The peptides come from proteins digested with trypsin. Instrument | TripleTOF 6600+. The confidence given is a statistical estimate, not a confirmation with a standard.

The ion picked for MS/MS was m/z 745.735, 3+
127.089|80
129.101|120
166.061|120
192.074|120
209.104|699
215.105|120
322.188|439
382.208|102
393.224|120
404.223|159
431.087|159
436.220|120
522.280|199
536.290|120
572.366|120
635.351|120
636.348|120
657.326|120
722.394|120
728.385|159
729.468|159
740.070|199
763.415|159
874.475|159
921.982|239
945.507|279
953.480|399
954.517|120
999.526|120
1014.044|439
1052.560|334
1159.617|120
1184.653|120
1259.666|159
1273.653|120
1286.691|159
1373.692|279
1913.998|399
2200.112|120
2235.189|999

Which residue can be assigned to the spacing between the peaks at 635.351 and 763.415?
Observed difference: 128.064. Matching residue: glutamine (Q). Residue mass: 128.059.

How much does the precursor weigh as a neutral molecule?
With 1.00728 as the proton mass, (m/z − 1.00728) × 3 = 2234.183 Da.

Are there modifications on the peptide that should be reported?
No, there is none to report.

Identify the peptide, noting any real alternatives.
AHLAEIQVNGGSIADKVQWAK (firm)

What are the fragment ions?
y3 = 404.223 | y7 = 874.475 | y8 = 945.507 | y12 = 1259.666 | y13 = 1373.692 | y17^2 = 921.982 | y18 = 1913.998 | y19^2 = 1014.044 | b2 = 209.104 | b3 = 322.188 | b4 = 393.224 | b6 = 635.351 | b7 = 763.415 | b7^2 = 382.208 | y1-H2O = 129.101 | y11-H2O = 1184.653 | y14-NH3^2 = 728.385 | b13-NH3 = 1273.653 | precursor-NH3^3 = 740.070 | precursor = 2235.189

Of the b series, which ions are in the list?
b2, b3, b4, b6 and b7.

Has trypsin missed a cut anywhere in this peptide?
Count: 1. Location: after K16.

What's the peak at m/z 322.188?
m/z 322.188: b3, the first 3 residues (AHL), charge 1+.